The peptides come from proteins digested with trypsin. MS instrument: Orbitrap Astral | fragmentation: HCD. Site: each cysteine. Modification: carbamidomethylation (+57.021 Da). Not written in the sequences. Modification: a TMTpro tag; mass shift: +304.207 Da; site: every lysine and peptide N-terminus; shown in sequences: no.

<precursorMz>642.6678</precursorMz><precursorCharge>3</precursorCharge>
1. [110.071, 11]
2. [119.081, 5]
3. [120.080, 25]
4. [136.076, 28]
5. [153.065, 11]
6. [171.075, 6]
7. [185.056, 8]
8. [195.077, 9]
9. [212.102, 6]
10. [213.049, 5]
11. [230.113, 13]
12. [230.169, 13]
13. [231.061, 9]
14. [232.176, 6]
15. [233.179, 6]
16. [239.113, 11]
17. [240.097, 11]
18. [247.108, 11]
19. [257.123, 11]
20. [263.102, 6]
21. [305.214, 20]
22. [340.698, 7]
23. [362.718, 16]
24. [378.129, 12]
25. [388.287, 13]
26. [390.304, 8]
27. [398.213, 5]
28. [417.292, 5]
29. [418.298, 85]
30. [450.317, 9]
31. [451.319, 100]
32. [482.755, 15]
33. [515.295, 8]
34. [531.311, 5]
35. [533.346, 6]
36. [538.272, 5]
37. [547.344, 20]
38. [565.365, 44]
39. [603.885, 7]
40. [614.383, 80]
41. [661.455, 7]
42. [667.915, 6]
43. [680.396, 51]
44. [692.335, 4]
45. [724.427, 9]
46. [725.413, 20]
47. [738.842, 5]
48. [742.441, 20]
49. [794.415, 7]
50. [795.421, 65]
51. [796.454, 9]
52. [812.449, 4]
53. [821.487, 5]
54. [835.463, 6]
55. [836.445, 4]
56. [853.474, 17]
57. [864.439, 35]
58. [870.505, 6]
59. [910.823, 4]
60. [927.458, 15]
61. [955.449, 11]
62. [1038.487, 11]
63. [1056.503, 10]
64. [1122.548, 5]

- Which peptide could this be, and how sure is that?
  LFDDCTQQYK
Est. probability: 99%
Could also be: none close

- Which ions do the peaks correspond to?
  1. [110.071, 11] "n/a"
2. [119.081, 5] "n/a"
3. [120.080, 25] "immonium F"
4. [136.076, 28] "immonium Y"
5. [153.065, 11] "n/a"
6. [171.075, 6] "n/a"
7. [185.056, 8] "n/a"
8. [195.077, 9] "n/a"
9. [212.102, 6] "int. TQ-H2O"
10. [213.049, 5] "n/a"
11. [230.113, 13] "int. TQ"
12. [230.169, 13] "n/a"
13. [231.061, 9] "int. DD"
14. [232.176, 6] "n/a"
15. [233.179, 6] "n/a"
16. [239.113, 11] "n/a"
17. [240.097, 11] "n/a"
18. [247.108, 11] "n/a"
19. [257.123, 11] "int. QQ"
20. [263.102, 6] "int. FD"
21. [305.214, 20] "whole tag"
22. [340.698, 7] "n/a"
23. [362.718, 16] "n/a"
24. [378.129, 12] "int. FDD"
25. [388.287, 13] "n/a"
26. [390.304, 8] "a1"
27. [398.213, 5] "n/a"
28. [417.292, 5] "n/a"
29. [418.298, 85] "b1"
30. [450.317, 9] "n/a"
31. [451.319, 100] "y1"
32. [482.755, 15] "n/a"
33. [515.295, 8] "n/a"
34. [531.311, 5] "n/a"
35. [533.346, 6] "n/a"
36. [538.272, 5] "n/a"
37. [547.344, 20] "n/a"
38. [565.365, 44] "b2"
39. [603.885, 7] "n/a"
40. [614.383, 80] "y2"
41. [661.455, 7] "n/a"
42. [667.915, 6] "n/a"
43. [680.396, 51] "b3"
44. [692.335, 4] "n/a"
45. [724.427, 9] "y3-H2O"
46. [725.413, 20] "y3-NH3"
47. [738.842, 5] "n/a"
48. [742.441, 20] "y3"
49. [794.415, 7] "n/a"
50. [795.421, 65] "b4"
51. [796.454, 9] "n/a"
52. [812.449, 4] "n/a"
53. [821.487, 5] "n/a"
54. [835.463, 6] "n/a"
55. [836.445, 4] "n/a"
56. [853.474, 17] "y4-NH3"
57. [864.439, 35] "n/a"
58. [870.505, 6] "y4"
59. [910.823, 4] "n/a"
60. [927.458, 15] "a5"
61. [955.449, 11] "b5"
62. [1038.487, 11] "b6-H2O"
63. [1056.503, 10] "b6"
64. [1122.548, 5] "n/a"

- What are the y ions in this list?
  y1, y2, y3 and y4.

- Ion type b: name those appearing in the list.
  b1, b2, b3, b4, b5 and b6.